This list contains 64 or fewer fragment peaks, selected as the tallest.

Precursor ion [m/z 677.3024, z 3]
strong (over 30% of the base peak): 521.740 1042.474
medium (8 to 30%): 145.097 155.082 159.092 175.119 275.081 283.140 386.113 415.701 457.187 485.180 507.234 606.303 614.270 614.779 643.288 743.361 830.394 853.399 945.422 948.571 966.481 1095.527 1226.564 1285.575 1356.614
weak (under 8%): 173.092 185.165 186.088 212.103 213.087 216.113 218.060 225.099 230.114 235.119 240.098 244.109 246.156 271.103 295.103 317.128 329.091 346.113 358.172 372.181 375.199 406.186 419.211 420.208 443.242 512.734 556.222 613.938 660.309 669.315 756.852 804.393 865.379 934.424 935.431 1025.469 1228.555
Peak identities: 175.119 y1 | 406.186 y3 | 507.234 y4 | 606.303 y5 | 743.361 y6 | 372.181 y6^2+ | 830.394 y7 | 415.701 y7^2+ | 945.422 y8 | 1042.474 y9 | 521.740 y9^2+ | 1228.555 y10 | 614.779 y10^2+ | 1285.575 y11 | 643.288 y11^2+ | 1356.614 y12 | 756.852 y14^2+ | 865.379 y16^2+ | 173.092 b2 | 358.172 b4 | 512.734 y9-18^2+ | 155.082 b2-18 | 283.140 b3-18 | 145.097 a2 | 186.088 internal QG | 212.103 internal TQ-18 | 213.087 internal PD | 216.113 internal GW-28 | 218.060 internal GC[Carbamidomethyl] | 225.099 internal SH | 230.114 internal TQ | 244.109 internal GW | 275.081 internal GC[Carbamidomethyl]G | 317.128 internal C[Carbamidomethyl]GV | 159.092 imm W
ID: ATQGC[Carbamidomethyl]GVAGWPDSHVTAC[Carbamidomethyl]R
Estimated confidence: very strong, 99%
Modifications: carbamidomethylation on C5 and carbamidomethylation on C18 | Monoisotopic mass: 2028.8894 Da | Share of listed intensity explained: 70% | Bond coverage: 15 of 18 | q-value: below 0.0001 | Source protein: DUF1704 domain-containing protein (FRAAL5442, Q0REN3) | Species: Frankia alni | Precursor neutral mass: 2028.885 Da | Order not shown by the fragments: A1-T2, G6-V7, A17-C18
Likely interfering peptide: KMEIGC[Carbamidomethyl]YQGLR [z=2] - 853.399 y7 | 966.481 y8 | 1095.527 y9 | 1226.564 y10

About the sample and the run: The specimen is from Frankia alni ACN14a. Experimental condition: strain: ACN14a. The protein sample was treated with trypsin for digestion. MS used: Q Exactive.